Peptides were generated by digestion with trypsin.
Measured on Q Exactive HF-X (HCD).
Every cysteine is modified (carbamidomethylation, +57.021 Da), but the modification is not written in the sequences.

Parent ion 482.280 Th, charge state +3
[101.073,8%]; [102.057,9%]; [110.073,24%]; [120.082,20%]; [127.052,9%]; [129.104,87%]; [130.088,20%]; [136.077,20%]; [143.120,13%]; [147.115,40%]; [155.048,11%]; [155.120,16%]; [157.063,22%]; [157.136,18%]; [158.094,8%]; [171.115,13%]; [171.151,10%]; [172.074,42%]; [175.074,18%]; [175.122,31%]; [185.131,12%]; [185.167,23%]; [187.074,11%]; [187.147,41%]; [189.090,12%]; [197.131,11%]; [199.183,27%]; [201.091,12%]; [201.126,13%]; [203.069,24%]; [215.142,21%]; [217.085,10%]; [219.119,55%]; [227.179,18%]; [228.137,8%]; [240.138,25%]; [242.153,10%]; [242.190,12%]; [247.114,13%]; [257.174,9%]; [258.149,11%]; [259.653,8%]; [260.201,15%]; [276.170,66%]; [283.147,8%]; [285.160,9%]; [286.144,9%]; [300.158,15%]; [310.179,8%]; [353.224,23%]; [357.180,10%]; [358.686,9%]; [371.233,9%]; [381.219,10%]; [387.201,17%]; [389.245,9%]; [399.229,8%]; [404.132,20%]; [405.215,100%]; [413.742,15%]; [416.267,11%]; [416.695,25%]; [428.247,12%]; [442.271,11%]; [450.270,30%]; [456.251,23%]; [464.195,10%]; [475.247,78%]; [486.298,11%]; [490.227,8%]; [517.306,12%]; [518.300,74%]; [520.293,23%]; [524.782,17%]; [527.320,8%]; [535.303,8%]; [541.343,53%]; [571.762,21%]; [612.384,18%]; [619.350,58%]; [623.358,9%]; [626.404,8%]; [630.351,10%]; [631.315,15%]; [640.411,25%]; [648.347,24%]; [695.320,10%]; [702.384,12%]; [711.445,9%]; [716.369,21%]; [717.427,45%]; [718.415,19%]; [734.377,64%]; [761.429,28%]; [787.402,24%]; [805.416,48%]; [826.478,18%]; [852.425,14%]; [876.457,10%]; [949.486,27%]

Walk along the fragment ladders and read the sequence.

With a charge of 3+, the precursor at m/z 482.280 amounts to 1443.818 Da as a neutral molecule.

y ladder, read from the C-terminal end, beginning with water plus a proton (19.018):
y1 175.122: +156.104 = R
y2 276.170: +101.048 = T
y3 405.215: +129.045 = E
y4 518.300: +113.085 = L/I
y5 619.350: +101.050 = T
y6 734.377: +115.027 = D
y7 805.416: +71.039 = A
From the last y ion up to MH+: 639.41 = a stretch that the mass alone does not identify

Starting from a proton (1.007), the b series reads from the N-terminus:
b2 242.190: +241.183 = possibly K + L/I
b3 371.233: +129.043 = E
b4 442.271: +71.038 = A
b5 541.343: +99.072 = V
b6 640.411: +99.068 = V
b7 711.445: +71.034 = A
b8 826.478: +115.033 = D

These steps get as far as [241.183]EAVVADTLETR, leaving the gaps open. Each L may be isoleucine.

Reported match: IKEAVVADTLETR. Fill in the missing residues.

Gap 241.183 -> IK (241.179)
Peptide mass: 1443.793 Da (calculated).

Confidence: 0.99
Fragment matches: 405.215 y3, 518.300 y4, 276.170 y2, 734.377 y6, 619.350 y5, 541.343 b5, 805.416 y7, 175.122 y1, 640.411 b6, 787.402 y7-H2O, 353.224 b3-H2O, 716.369 y6-H2O, 826.478 b8, 387.201 y3-H2O, 300.158 int. EAV, 413.742 b8 2+, 242.190 b2, 442.271 b4, 358.686 y6-H2O 2+, 711.445 b7, 102.057 imm E, 371.233 b3, 286.144 int. VAD, 158.094 y1-NH3, 259.653 y4 2+, 310.179 y5 2+, 399.229 int. EAVV